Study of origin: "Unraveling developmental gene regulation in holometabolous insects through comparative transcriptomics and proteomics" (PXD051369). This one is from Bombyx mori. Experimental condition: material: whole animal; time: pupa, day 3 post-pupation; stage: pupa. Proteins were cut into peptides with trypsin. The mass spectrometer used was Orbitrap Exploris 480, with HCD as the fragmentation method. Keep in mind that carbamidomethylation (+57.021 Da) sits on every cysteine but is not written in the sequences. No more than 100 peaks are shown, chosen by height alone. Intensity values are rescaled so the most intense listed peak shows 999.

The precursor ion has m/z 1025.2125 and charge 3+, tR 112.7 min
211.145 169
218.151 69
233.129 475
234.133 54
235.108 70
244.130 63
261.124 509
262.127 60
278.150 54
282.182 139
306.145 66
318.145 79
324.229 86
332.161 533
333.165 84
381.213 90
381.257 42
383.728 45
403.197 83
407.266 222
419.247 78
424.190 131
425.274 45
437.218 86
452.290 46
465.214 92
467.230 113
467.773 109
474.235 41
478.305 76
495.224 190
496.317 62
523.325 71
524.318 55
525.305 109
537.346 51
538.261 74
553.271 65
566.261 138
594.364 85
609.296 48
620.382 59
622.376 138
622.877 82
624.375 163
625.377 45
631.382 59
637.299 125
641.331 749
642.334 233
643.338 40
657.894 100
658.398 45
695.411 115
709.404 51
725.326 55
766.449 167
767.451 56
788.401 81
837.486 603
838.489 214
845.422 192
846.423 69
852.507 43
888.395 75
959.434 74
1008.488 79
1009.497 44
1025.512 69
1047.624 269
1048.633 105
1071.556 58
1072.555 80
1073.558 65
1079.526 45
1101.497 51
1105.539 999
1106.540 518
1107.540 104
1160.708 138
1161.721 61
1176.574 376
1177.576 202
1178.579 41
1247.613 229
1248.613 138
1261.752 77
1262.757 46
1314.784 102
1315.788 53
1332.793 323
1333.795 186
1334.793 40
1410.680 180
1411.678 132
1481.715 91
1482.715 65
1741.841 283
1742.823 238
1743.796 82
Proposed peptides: {"KDPALVAAAPLITAPYAYAAPYGFPYYAK": 0.99}
Modifications: none
Elemental formula: C151H217N31O38
Calculated mass: 3072.6001 Da
Precursor error: +5.1 ppm
Explained intensity: 87%
Bonds covered: 22 of 28
From protein: Putative cuticle protein (BmorCPR134, C0H6X6)
Residues: 78-106
Organism: Bombyx mori
Precursor neutral mass: 3072.616 Da
Peaks accounted for: int. PL 211.145, y2 218.151, int. PY-CO 233.129, int. PY-CO 13C 234.133, int. YA 235.108, b2 244.130, int. PY 261.124, int. PY 13C 262.127, int. PAL 282.182, int. AYA 306.145, int. PYG 318.145, int. PLI 324.229, int. APY 332.161, int. APY 13C 333.165, y3 381.213, b8++ 383.728, int. APYA 403.197, b9++ 419.247, int. PYY 424.190, int. PLIT 425.274, int. PALVA 452.290, int. PYGF 465.214, b10++ 467.773, int. PYAY 495.224, int. PLITA 496.317, int. PALVAA 523.325, b11++ 524.318, b5 525.305, y9++ 553.271, int. PYAYA 566.261, b13-H2O++ 622.376, b13-H2O++ 13C 622.877, b6 624.375, b6 13C 625.377, b13++ 631.382, int. PYAYAA 637.299, y5 641.331, y5 13C 642.334, y5 13C2 643.338, b14-H2O++ 657.894, b14-H2O++ 13C 658.398, b7 695.411, int. PYGFPY 725.326, b8 766.449, b8 13C 767.451, y6 788.401, b9 837.486, b9 13C 838.489, y7 845.422, y7 13C 846.423, y8 1008.488, y8 13C 1009.497, b11 1047.624, b11 13C 1048.633, y9 1105.539, y9 13C 1106.540, y9 13C2 1107.540, b12 1160.708, b12 13C 1161.721, y10 1176.574, y10 13C 1177.576, y10 13C2 1178.579, y11 1247.613, y11 13C 1248.613, b13 1261.752, b13 13C 1262.757, b14-H2O 1314.784, b14-H2O 13C 1315.788, b14 1332.793, b14 13C 1333.795, b14 13C2 1334.793, y12 1410.680, y12 13C 1411.678, y13 1481.715, y13 13C 1482.715, y15 1741.841